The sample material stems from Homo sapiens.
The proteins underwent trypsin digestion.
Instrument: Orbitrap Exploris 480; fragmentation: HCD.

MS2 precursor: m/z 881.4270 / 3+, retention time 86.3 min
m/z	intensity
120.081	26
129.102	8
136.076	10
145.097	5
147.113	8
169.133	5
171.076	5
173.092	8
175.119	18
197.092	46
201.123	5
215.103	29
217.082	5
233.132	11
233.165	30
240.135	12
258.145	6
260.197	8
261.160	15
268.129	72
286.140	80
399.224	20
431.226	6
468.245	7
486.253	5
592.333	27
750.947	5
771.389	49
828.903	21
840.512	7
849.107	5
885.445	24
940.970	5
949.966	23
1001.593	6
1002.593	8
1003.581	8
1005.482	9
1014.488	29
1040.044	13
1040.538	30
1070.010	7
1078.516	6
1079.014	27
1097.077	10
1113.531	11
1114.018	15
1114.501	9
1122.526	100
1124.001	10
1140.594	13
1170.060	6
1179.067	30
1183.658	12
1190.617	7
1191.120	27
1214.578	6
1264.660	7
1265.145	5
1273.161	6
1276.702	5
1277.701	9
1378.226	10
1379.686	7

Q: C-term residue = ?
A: The residue is arginine (R).

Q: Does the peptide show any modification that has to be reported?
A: Yes: acetylation on the N-terminus.

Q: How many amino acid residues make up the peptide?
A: It has 22 residues.

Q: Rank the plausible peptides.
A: [Acetyl]-ATALSEEELDNEDYYSLLNVRR
Estimated confidence: near certain, 99%

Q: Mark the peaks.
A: 136.076: imm(Y); 145.097: internal-TA-CO; 173.092: internal-TA; 175.119: y1; 197.092: b2-H2O; 201.123: internal-LS; 215.103: b2; 217.082: internal-SE; 258.145: a3; 268.129: b3-H2O; 286.140: b3; 399.224: b4; 468.245: b5-H2O; 486.253: b5; 592.333: y9^2; 771.389: y12^2; 828.903: y13^2; 840.512: y7-NH3; 885.445: y14^2; 949.966: y15^2; 1002.593: y8-H2O; 1005.482: y16-H2O^2; 1014.488: y16^2; 1070.010: y17-H2O^2; 1079.014: y17^2; 1114.018: y18-NH3^2; 1122.526: y18^2; 1170.060: y19-H2O^2; 1179.067: y19^2; 1183.658: y9; 1214.578: y20^2

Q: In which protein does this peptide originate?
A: DnaJ homolog subfamily C member 11 (DNAJC11, Q9NVH1), residues 2 to 23.

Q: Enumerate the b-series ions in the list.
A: b2, b3, b4 and b5.

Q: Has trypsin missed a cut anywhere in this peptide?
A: missed=1; after R21.

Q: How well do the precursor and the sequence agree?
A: Theoretical m/z 881.4242; mass error +3.2 ppm.